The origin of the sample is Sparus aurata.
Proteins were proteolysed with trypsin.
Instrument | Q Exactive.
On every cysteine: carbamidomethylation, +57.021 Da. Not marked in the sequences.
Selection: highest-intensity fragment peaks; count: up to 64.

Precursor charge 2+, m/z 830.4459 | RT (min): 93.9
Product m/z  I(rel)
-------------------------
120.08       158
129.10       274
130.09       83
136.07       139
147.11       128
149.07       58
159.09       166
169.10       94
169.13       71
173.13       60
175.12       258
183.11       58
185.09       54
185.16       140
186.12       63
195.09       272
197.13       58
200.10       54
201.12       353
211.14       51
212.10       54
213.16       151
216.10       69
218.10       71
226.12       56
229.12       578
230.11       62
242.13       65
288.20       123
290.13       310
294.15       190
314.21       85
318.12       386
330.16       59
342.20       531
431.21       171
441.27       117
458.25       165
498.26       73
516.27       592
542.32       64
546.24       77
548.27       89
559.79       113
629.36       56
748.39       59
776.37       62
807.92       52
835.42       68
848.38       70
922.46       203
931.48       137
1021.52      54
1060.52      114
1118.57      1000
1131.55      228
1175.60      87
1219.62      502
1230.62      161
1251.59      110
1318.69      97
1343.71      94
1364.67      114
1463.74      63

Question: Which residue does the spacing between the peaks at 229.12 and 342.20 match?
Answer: The distance between the peaks is 113.08, which fits the residue mass of leucine or isoleucine (L/I), 113.08.

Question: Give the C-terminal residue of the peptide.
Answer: Arginine, symbol R.

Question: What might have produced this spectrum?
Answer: {"DLLVTPVSSATQSVSR": 0.99}

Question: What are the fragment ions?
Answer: 169.13 is int(PV-CO); 175.12 is y1; 185.16 is int(LV-CO); 197.13 is int(PV); 201.12 is a2; 212.10 is int(TQ-H2O); 213.16 is int(LV); 216.10 is int(QS); 229.12 is b2; 230.11 is int(TQ); 314.21 is a3; 342.20 is b3; 441.27 is b4; 542.32 is b5; 559.79 is y11++; 748.39 is y7; 835.42 is y8; 922.46 is y9; 1021.52 is y10; 1118.57 is y11; 1219.62 is y12; 1318.69 is y13

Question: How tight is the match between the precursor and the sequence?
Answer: m/z calculated: 830.4492. Resulting error: -4.0 ppm.

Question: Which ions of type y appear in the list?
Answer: y1, y7, y8, y9, y10, y11, y12 and y13.

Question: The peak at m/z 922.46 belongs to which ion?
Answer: m/z 922.46 is y9: the last 9 residues (SSATQSVSR), charge 1+.

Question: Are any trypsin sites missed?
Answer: Missed sites: 0.